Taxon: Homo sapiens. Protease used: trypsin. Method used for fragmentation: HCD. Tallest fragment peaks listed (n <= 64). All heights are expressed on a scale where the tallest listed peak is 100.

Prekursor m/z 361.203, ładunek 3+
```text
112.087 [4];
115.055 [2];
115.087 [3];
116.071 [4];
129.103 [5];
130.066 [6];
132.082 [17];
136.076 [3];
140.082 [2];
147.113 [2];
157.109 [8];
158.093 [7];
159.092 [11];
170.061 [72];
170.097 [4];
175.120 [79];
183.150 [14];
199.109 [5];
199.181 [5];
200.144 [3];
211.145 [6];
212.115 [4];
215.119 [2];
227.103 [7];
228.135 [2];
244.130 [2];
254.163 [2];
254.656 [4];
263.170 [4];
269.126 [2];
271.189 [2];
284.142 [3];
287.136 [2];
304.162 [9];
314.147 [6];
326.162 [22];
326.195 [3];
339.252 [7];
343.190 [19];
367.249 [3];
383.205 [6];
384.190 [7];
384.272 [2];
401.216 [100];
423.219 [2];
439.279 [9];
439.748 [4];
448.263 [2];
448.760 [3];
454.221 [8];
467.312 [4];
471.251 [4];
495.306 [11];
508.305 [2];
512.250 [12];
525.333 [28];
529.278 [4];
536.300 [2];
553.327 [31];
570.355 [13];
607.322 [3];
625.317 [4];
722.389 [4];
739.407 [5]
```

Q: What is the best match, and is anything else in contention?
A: WRPIQPER
Confidence in the match: 99%

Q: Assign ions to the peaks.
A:
y1+	175.120
y2+	304.162
y3+	401.216
y4+	529.278
y6+	739.407
y7++	448.263
b2+	343.190
b4+	553.327
y1-H2O+	157.109
y1-NH3+	158.093
y2-NH3+	287.136
y3-H2O+	383.205
y3-NH3+	384.190
y4-NH3+	512.250
y6-NH3+	722.389
y7-NH3++	439.748
b2-NH3+	326.162
b3-NH3+	423.219
b4-NH3+	536.300
a4+	525.333
int(PI-CO)	183.150
int(PE-CO)	199.109
int(PI)	211.145
int(PE)	227.103
int(RP)	254.163
int(RPI)	367.249
int(RPIQ)	495.306
imm(R-NH3)	112.087
imm(W)	159.092